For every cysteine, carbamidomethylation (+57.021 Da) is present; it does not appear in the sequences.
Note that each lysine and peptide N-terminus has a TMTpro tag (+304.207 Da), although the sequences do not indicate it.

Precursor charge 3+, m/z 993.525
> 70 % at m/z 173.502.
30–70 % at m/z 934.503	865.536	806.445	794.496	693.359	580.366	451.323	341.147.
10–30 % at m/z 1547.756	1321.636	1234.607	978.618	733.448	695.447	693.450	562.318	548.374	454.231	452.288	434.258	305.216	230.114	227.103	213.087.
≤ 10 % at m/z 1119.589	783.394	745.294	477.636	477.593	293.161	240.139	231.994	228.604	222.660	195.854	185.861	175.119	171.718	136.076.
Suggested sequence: EQMIQGQDSPEPDQLLATLEK
Confidence in the match: secure, 99%
Mods: only the fixed ones | Share of listed intensity explained: 66% | Bond coverage: 14 of 20 | Neutral mass: 2977.553 Da | Order not fixed by the main ion series: G6-Q7, P10-L15
What each peak is: y1 (451.323); y2 (580.366); y3 (693.450); y4 (794.496); y5 (865.536); y6 (978.618); b1 (434.258); b2 (562.318); b3 (693.359); b4 (806.445); b5 (934.503); b7 (1119.589); b8 (1234.607); b9 (1321.636); internal PD (213.087); internal PE (227.103); internal PDQ (341.147); internal PDQL (454.231); cleaved tag (305.216)

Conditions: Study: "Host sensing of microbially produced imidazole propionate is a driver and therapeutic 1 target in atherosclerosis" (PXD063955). The sample analysed here came from Mus musculus. The proteins were cleaved with trypsin. Fragmentation was carried out by HCD, with Orbitrap Fusion as the instrument.